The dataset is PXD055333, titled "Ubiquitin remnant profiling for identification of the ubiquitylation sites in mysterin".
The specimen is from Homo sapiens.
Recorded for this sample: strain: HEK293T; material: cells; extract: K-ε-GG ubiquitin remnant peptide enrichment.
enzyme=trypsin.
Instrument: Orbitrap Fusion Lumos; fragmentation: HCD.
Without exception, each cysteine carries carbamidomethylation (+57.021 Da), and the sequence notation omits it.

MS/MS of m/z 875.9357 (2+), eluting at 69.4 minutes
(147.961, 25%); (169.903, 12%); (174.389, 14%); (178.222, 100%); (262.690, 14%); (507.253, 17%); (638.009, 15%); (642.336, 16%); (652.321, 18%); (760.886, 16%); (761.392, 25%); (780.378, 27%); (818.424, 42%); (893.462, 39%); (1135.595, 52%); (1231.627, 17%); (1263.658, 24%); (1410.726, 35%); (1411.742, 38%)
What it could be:
1) DPQFQK(gg)LQQWYR 0.99
Molecular formula: C80H115N23O22 | Error: -1.1 ppm | Source protein: Glucose-6-phosphate isomerase (GPI, P06744) | Residues: 7-18 | Organism: Homo sapiens | Measured neutral mass: 1749.857 Da
Fragment matches:
y4	652.321
y5	780.378
y11²⁺	818.424
y6	893.462
y7	1135.595
y8	1263.658
y9	1410.726